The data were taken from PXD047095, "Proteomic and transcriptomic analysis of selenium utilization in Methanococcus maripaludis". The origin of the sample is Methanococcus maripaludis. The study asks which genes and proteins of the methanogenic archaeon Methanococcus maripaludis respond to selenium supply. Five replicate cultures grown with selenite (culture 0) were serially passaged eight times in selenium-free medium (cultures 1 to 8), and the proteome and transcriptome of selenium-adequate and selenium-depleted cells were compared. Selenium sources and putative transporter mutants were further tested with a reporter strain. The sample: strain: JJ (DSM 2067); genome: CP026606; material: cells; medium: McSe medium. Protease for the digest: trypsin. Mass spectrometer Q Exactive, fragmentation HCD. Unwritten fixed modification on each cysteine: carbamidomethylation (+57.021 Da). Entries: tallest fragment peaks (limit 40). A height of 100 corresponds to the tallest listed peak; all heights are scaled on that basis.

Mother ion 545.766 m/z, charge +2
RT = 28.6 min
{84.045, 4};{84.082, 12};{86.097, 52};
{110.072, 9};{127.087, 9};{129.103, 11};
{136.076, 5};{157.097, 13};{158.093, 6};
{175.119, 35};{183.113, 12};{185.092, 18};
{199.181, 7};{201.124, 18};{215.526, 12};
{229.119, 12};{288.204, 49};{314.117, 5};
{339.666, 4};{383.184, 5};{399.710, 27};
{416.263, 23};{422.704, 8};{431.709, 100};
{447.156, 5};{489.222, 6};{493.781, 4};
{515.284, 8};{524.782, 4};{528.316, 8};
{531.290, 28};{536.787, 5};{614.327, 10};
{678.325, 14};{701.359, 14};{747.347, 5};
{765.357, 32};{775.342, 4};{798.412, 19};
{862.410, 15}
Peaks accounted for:
431.709	y8++
86.097	imm L/I
288.204	y2
175.119	y1
765.357	y7
531.290	y5
399.710	y8-CH4SO++
416.263	y4
798.412	y8-CH4SO
185.092	internal-PS
201.124	a2
862.410	y8
701.359	y7-CH4SO
678.325	y6
157.097	internal-PS-CO
229.119	b2
614.327	y6-CH4SO
422.704	y8-H2O++
158.093	y1-NH3
489.222	y9++
747.347	y7-H2O
383.184	y7++
447.156	internal-DPSM[Oxidation]
339.666	y6++
Likeliest peptide: LDPSM[Oxidation]DGAIR
Confidence: almost certain, 99%
Calculated monoisotopic mass: 1089.5125 Da
Explained intensity: 81%
Cleavages seen: 8 of 9
Precursor neutral mass: 1089.517 Da
Order not fixed by the main ion series: G7-A8